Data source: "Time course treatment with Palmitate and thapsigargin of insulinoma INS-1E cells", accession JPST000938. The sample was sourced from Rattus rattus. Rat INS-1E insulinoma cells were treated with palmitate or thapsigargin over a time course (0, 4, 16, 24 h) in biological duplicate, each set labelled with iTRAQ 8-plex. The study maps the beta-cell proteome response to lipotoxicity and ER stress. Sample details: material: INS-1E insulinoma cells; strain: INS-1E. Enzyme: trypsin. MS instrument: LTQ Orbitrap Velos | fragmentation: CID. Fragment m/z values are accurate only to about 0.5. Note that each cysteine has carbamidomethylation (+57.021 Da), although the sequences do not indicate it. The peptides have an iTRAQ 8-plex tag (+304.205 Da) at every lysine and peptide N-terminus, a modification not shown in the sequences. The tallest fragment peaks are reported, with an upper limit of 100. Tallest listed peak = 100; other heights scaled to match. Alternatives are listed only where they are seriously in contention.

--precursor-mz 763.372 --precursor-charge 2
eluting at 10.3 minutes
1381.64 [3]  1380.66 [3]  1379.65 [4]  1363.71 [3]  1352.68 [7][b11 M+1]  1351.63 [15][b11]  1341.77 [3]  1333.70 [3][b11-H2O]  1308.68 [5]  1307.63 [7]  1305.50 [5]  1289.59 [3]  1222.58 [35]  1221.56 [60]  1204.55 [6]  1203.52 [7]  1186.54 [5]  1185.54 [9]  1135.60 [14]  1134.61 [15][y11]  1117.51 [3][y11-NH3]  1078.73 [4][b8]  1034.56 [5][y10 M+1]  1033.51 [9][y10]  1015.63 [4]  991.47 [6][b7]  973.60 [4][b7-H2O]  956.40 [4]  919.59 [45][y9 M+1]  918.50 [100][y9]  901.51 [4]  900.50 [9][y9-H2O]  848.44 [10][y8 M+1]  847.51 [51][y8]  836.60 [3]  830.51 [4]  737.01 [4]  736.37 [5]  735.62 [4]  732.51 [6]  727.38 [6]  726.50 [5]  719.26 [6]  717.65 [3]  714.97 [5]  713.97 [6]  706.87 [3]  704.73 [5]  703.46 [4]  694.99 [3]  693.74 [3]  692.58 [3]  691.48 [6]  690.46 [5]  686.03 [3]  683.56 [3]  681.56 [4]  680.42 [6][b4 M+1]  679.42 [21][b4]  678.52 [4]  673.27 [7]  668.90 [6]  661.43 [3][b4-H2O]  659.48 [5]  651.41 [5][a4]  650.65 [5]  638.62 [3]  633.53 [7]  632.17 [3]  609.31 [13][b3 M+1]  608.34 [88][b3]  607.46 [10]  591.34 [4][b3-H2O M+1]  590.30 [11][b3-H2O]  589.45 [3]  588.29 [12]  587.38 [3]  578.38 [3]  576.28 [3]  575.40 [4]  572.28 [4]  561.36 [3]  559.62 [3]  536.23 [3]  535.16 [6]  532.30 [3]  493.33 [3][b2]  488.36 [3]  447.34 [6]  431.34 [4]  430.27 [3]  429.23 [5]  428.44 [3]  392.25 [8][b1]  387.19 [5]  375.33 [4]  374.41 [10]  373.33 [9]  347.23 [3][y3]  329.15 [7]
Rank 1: STDAPSQSTGDR
ID confidence: confident
Modified residues: only the fixed ones; Elemental formula: C53[13C]7H100N19[15N]O26; Theoretical neutral mass: 1524.7323 Da; Share of listed intensity explained: 51%; Cleavages seen: 8 of 11; Neutral mass: 1524.729 Da; Residues the ladder does not order: P5-Q7, G10-D11